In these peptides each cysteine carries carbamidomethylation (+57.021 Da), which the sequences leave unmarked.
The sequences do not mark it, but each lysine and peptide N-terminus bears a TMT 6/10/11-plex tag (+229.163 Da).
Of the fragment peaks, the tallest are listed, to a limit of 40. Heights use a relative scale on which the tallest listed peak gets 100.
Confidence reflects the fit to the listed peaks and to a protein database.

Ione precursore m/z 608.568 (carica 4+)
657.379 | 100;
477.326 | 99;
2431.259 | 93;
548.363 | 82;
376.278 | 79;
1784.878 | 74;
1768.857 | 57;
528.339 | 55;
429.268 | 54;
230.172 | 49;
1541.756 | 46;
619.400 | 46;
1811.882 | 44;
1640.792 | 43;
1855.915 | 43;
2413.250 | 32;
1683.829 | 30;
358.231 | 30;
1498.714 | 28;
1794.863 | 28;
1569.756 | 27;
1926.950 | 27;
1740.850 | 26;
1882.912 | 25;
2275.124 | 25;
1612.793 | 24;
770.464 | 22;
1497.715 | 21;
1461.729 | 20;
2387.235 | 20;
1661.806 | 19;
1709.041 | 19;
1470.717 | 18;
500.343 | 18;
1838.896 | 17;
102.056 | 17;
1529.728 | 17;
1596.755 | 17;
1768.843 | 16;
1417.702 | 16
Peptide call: QAVEIAETNFQAAATAATK and a calcium ion in place of two protons (+37.947 Da), position not fixed by the fragments [0.90]
From protein: Phasin (phaP1, Q0KBV4); Measured neutral mass: 2430.243 Da
Assignments:
657.379 | 100 "b4";
477.326 | 99 "y2";
2431.259 | 93 "precursor";
548.363 | 82 "y3";
376.278 | 79 "y1";
1784.878 | 74 "n/a";
1768.857 | 57 "n/a";
528.339 | 55 "b3";
429.268 | 54 "b2";
230.172 | 49 "cleaved tag";
1541.756 | 46 "a12";
619.400 | 46 "y4";
1811.882 | 44 "n/a";
1640.792 | 43 "b13";
1855.915 | 43 "n/a";
2413.250 | 32 "n/a";
1683.829 | 30 "n/a";
358.231 | 30 "b1";
1498.714 | 28 "b11";
1794.863 | 28 "b15-H2O";
1569.756 | 27 "b12";
1926.950 | 27 "n/a";
1740.850 | 26 "n/a";
1882.912 | 25 "n/a";
2275.124 | 25 "n/a";
1612.793 | 24 "a13";
770.464 | 22 "b5";
1497.715 | 21 "n/a";
1461.729 | 20 "n/a";
2387.235 | 20 "n/a";
1661.806 | 19 "y14";
1709.041 | 19 "n/a";
1470.717 | 18 "a11";
500.343 | 18 "a3";
1838.896 | 17 "n/a";
102.056 | 17 "Imm-E";
1529.728 | 17 "n/a";
1596.755 | 17 "n/a";
1768.843 | 16 "n/a";
1417.702 | 16 "n/a"

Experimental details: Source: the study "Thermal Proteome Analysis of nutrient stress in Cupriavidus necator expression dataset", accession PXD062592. The origin of the sample is Cupriavidus necator H16. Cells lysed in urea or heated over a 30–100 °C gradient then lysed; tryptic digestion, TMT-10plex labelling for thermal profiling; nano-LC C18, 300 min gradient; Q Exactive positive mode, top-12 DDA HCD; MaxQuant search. The sample: strain: H16; material: cells. Digestion of the proteins employed trypsin. Note that the instrument was Q Exactive. Fragment peaks have been charge-reduced to 1+ wherever their charge could be determined.